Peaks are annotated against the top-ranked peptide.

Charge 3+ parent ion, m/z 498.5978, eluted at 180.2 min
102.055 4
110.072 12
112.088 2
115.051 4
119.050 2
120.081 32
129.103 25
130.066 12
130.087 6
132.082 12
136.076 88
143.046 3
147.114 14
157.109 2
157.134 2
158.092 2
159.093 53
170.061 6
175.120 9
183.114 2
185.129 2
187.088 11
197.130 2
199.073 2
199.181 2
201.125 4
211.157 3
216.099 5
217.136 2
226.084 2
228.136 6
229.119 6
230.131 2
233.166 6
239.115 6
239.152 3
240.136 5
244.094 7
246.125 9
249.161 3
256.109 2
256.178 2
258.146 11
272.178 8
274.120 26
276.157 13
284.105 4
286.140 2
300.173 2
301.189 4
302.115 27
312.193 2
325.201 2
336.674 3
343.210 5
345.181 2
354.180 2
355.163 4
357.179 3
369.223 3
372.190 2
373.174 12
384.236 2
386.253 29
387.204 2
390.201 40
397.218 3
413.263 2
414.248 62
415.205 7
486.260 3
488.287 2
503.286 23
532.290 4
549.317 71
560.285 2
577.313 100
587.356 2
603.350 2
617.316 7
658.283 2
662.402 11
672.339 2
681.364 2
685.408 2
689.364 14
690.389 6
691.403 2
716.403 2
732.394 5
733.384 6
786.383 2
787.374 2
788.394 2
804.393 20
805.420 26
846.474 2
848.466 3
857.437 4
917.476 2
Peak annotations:
m/z 147.114: y1 +K
m/z 276.157: y2 +E
m/z 390.201: y3 +N
m/z 503.286: y4 +I
m/z 689.364: y5 +W
m/z 804.393: y6 +D
m/z 917.476: y7 +I
m/z 256.178: b2 +RV
m/z 343.210: b3 +S
m/z 414.248: b4 +A
m/z 577.313: b5 +Y
m/z 805.420: b7 +ID
m/z 129.103: y1-H2O
m/z 130.087: y1-NH3
m/z 258.146: y2-H2O
m/z 372.190: y3-H2O
m/z 373.174: y3-NH3
m/z 187.088: y3-NH3++
m/z 486.260: y4-NH3
m/z 672.339: y5-NH3
m/z 336.674: y5-NH3++
m/z 786.383: y6-H2O
m/z 239.152: b2-NH3
m/z 120.081: b2-NH3++
m/z 325.201: b3-H2O
m/z 397.218: b4-NH3
m/z 560.285: b5-NH3
m/z 788.394: b7-NH3
m/z 386.253: a4
m/z 549.317: a5
m/z 201.125: internal ID-CO
m/z 216.099: internal NE-CO
m/z 226.084: internal NE-H2O
m/z 228.136: internal IN
m/z 229.119: internal ID
m/z 244.094: internal NE
m/z 272.178: internal WI-CO
m/z 274.120: internal DW-CO
m/z 300.173: internal WI
m/z 302.115: internal DW
m/z 357.179: internal INE
m/z 102.055: immonium E
m/z 112.088: immonium R-NH3
m/z 136.076: immonium Y
m/z 159.093: immonium W
Possible identities:
1. RVSAYIDWINEK | 99%
Monoisotopic mass: 1492.7674 Da | Error: +2.8 ppm | Bonds covered: 10 of 11 | Precursor neutral mass: 1492.772 Da | Cleavage: one end was not made by the enzyme

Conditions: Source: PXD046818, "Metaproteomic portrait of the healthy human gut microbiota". The sample: organism: human gut metagenome; material: feces; clinical group: healthy. Proteolytic enzyme: trypsin. MS/MS on orbitrap, fragmentation by HCD.